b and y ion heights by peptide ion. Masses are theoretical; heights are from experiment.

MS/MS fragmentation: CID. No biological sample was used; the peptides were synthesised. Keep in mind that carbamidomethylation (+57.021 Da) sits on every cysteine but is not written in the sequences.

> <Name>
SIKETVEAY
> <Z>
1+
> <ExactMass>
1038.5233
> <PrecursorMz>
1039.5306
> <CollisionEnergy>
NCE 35
m/z, Rel. Int., Annotation
329.2183, 20, b3
458.2609, 240, b4
559.3086, 90, b5
658.3770, 949, b6
711.3196, 40, y6
787.4196, 360, b7
839.4146, 230, y7
858.4567, 999, b8

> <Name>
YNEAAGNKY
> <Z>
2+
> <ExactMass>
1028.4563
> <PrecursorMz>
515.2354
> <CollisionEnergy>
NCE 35
m/z, Rel. Int., Annotation
182.0812, 220, y1
278.1135, 549, b2
310.1761, 120, y2
376.6823, 20, y7++
407.1561, 400, b3
424.2191, 170, y3
433.7038, 340, y8++
478.1932, 290, b4
481.2405, 709, y4
549.2303, 310, b5
552.2776, 839, y5
606.2518, 70, b6
623.3148, 739, y6
720.2947, 120, b7
752.3574, 999, y7
848.3897, 519, b8
866.4003, 160, y8

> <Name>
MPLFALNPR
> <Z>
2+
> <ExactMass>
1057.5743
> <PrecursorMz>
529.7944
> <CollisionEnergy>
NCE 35
m/z, Rel. Int., Annotation
175.1190, 40, y1
229.1005, 50, b2
272.1717, 150, y2
342.1846, 509, b3
359.2057, 30, y6++
386.2146, 240, y3
415.7478, 120, y7++
464.2742, 999, y8++
489.2530, 190, b4
499.2987, 410, y4
560.2901, 130, b5
570.3358, 769, y5
673.3742, 120, b6
717.4042, 809, y6
787.4171, 90, b7
830.4883, 400, y7
884.4698, 20, b8
927.5411, 240, y8

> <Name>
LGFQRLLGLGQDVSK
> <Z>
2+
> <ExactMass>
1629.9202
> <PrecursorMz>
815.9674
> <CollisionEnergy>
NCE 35
m/z, Rel. Int., Annotation
234.1448, 70, y2
333.2133, 270, y3
414.7581, 20, b7++
443.2689, 30, b8++
446.2398, 20, b4
448.2402, 160, y4
499.8109, 20, b9++
528.3217, 20, b10++
576.2988, 40, y5
592.3510, 50, b11++
593.3511, 40, y11++
602.3409, 250, b5
633.3203, 689, y6
649.8644, 250, b12++
657.3804, 130, y12++
699.3986, 80, b13++
715.4250, 350, b6
730.9146, 190, y13++
742.9146, 40, b14++
746.4043, 190, y7
759.4254, 190, y14++
803.4258, 739, y8
828.5090, 959, b7
885.5305, 330, b8
916.5098, 240, y9
998.6146, 999, b9
1029.5939, 150, y10
1055.6360, 190, b10
1183.6946, 280, b11
1185.6949, 110, y11
1298.7216, 899, b12
1313.7535, 20, y12
1397.7899, 529, b13
1484.8220, 180, b14